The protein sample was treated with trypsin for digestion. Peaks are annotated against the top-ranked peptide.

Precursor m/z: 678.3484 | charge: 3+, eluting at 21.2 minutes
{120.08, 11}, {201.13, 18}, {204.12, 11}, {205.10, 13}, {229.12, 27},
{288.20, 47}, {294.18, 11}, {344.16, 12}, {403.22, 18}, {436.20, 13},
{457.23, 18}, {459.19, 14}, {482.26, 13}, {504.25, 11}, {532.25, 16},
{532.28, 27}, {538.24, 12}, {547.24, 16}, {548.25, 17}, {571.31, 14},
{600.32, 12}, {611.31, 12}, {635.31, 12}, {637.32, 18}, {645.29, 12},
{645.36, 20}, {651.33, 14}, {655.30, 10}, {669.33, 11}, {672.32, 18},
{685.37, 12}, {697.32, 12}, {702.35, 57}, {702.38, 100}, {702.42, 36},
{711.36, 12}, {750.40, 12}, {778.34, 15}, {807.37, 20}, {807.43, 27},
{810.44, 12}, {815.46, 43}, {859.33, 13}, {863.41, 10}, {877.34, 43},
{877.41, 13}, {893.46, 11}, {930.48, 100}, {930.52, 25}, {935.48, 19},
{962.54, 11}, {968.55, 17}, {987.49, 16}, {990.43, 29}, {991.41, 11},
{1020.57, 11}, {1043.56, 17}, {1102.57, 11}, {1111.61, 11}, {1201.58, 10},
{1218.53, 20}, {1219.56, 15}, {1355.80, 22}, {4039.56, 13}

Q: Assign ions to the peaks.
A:
288.20,y2
403.22,y3
532.28,y4
645.36,y5
702.38,y6
815.46,y7
930.48,y8
1043.56,y9
877.34,b7
990.43,b8
1218.53,b10
457.23,y8-NH3²⁺
859.33,b7-H2O
205.10,a2
672.32,precursor-H2O³⁺

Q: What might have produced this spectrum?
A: TMWQSQDLLDLGLEDLR
Reliability: fairly high, 90%